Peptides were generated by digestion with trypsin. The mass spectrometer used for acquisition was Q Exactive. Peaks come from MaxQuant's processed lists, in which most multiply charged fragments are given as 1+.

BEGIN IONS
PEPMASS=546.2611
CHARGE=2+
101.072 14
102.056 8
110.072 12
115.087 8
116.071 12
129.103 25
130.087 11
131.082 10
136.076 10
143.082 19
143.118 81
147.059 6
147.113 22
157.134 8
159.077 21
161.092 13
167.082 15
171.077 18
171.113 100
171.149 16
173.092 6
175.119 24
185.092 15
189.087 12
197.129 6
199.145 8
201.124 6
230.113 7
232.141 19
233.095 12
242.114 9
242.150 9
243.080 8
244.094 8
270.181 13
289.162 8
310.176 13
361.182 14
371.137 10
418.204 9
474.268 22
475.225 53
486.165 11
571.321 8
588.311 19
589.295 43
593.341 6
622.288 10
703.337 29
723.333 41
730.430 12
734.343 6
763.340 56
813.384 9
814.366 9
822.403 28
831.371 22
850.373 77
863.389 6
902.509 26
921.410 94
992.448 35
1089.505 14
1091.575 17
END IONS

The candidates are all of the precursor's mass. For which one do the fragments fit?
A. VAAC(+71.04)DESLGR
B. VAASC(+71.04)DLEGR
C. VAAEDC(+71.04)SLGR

B.

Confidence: 0.90
Assignments:
y1 175.119
y2 232.141
y3 361.182
y4 474.268
y5 589.295
y6 763.340
y7 850.373
y8 921.410
y9 992.448
b2 171.113
b3 242.150
a2 143.118
internal AA-CO 115.087
internal AS-CO 131.082
internal AA 143.082
internal AS 159.077
internal AAS 230.113
E immonium 102.056